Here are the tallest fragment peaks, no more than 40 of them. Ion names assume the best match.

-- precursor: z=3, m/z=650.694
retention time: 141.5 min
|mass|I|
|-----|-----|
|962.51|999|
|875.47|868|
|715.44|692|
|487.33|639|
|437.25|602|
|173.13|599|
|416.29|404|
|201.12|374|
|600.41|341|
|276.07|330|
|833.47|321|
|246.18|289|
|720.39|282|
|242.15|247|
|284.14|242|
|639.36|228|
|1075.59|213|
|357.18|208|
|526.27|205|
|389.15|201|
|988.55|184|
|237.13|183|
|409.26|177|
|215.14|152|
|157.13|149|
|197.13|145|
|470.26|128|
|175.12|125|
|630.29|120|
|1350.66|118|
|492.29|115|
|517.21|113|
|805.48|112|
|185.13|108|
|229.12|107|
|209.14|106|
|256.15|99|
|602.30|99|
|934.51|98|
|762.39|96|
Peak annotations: {"246.18": "y2 +VK", "416.29": "y4 +GL", "487.33": "y5 +A", "600.41": "y6 +I", "715.44": "y7 +D", "875.47": "y8 +C[+57.0215]", "988.55": "y9 +I", "201.12": "b2 +SI", "437.25": "b4 +VH", "720.39": "b6 +PW", "833.47": "b7 +L", "962.51": "b8 +E", "1075.59": "b9 +I", "1350.66": "b11 +C[+57.0215]D", "173.13": "a2", "409.26": "a4", "805.48": "a7", "157.13": "int IA-CO", "185.13": "int IA", "209.14": "int VH-CO", "229.12": "int DI", "237.13": "int VH", "242.15": "int IAG", "256.15": "int PW-CO", "276.07": "int C[+57.0215]D", "284.14": "int PW", "357.18": "int DIAG", "389.15": "int IC[+57.0215]D", "526.27": "int PWLE"}
ID: SIVHPWLEIC[+57.0215]DIAGLVK - 99%
Modified residues: carbamidomethylation on C10
Elemental formula: C90H144N22O24S
Calculated monoisotopic mass: 1949.0445 Da
Cleavages seen: 11 of 16
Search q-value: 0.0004
Neutral mass: 1949.060 Da
Order taken from the database: S1-I2, V3-H4, P5-W6, G14-L15, V16-K17

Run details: Proteins were subjected to digestion with trypsin. The instrument in this experiment was Q Exactive.